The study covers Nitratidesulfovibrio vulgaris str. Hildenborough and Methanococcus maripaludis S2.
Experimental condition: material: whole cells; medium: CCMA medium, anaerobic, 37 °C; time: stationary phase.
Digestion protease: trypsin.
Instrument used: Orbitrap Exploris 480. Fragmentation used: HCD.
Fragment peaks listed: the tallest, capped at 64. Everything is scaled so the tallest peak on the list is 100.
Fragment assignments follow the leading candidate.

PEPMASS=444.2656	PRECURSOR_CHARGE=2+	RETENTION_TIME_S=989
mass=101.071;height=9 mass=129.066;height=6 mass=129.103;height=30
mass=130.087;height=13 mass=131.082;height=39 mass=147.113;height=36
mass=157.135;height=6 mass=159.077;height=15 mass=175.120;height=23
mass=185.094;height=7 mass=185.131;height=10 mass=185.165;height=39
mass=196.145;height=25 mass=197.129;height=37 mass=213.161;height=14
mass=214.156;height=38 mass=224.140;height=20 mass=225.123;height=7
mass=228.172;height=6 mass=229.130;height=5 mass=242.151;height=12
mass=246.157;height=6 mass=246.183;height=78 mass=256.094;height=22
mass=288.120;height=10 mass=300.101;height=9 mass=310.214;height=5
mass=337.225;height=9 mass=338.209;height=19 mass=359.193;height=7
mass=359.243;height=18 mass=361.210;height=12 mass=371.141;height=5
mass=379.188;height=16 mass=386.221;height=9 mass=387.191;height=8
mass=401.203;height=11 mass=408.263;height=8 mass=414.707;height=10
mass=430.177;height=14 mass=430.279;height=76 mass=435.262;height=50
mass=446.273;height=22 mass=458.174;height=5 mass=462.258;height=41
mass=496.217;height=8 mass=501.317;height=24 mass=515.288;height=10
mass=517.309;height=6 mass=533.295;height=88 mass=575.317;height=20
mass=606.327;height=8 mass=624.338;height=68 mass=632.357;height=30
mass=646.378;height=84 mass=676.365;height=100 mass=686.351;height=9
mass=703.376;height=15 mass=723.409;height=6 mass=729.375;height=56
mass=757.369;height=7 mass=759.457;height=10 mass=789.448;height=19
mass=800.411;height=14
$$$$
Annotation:
533.295 → y5
646.378 → y6
246.183 → y2
624.338 → b6-H2O
435.262 → precursor-H2O^2
462.258 → y4
214.156 → a2
147.113 → y1
129.103 → y1-H2O
224.140 → b2-H2O
338.209 → b3-NH3
130.087 → y1-NH3
242.151 → b2
361.210 → y3
401.203 → int. LATD
515.288 → y5-H2O
288.120 → int. ATD
759.457 → y7
185.131 → int. LA
101.071 → a1
337.225 → b3-H2O
408.263 → b4-H2O
387.191 → int. ATDV
225.123 → b2-NH3
723.409 → b7-H2O
157.135 → int. LA-CO
228.172 → y2-H2O
Proposed peptide: QLLATDVK
Chance of being right: 0.99
Other candidates: nothing close
Theoretical neutral mass: 886.5124 Da | Mass error: +4.8 ppm | Explained intensity: 48% | Species: Nitratidesulfovibrio vulgaris